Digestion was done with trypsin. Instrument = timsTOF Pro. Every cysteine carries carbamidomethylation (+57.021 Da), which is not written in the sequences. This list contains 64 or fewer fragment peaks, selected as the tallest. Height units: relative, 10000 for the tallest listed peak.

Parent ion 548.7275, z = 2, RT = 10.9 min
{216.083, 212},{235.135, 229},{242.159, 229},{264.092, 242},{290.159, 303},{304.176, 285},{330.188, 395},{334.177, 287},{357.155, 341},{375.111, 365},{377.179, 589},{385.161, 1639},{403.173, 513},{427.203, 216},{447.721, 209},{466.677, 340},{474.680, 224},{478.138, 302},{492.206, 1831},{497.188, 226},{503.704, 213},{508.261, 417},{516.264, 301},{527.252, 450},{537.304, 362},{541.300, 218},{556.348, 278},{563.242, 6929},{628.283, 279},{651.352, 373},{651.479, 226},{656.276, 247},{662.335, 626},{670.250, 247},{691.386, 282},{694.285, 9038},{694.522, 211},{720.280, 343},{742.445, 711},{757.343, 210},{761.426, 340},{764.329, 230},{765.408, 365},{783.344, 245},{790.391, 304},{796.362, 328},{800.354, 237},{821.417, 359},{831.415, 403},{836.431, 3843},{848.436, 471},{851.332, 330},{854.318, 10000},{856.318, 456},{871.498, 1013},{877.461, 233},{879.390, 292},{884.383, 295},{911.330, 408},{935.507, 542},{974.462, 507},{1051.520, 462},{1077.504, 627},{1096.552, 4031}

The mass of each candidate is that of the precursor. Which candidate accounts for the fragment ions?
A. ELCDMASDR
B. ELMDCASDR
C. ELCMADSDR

Answer: C, ELCMADSDR. Match counts for b and y ions: 4 for A, 3 for B and 6 for C.

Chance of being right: 99%
Peak annotations: 377.179 -> y3+ | 492.206 -> y4+ | 563.242 -> y5+ | 694.285 -> y6+ | 720.280 -> b6+ | 854.318 -> y7+